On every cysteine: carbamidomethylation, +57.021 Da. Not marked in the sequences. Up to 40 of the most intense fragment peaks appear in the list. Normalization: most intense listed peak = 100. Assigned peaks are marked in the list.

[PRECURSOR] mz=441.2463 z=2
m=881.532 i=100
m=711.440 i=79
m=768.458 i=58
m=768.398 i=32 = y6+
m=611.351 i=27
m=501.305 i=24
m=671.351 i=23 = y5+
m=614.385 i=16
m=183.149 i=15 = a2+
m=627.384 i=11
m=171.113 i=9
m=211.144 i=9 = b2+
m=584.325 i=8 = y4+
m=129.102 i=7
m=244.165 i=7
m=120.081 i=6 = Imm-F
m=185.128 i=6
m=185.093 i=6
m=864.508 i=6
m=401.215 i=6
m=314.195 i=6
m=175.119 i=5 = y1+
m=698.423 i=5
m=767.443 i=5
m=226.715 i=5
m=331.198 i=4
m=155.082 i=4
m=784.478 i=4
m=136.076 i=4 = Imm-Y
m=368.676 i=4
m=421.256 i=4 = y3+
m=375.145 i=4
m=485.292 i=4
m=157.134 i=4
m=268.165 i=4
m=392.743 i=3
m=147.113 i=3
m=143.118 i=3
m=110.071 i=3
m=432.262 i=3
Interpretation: LPSYFVR (very strong, 99%)
Elemental formula: C43H64N10O10
Matched intensity: 20%
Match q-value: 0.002

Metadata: Source species: Homo sapiens. The proteins had been digested by trypsin. Tandem mass spectra were obtained on Orbitrap Exploris 480. Where isotope peaks gave a fragment's charge, it was converted to its singly charged m/z.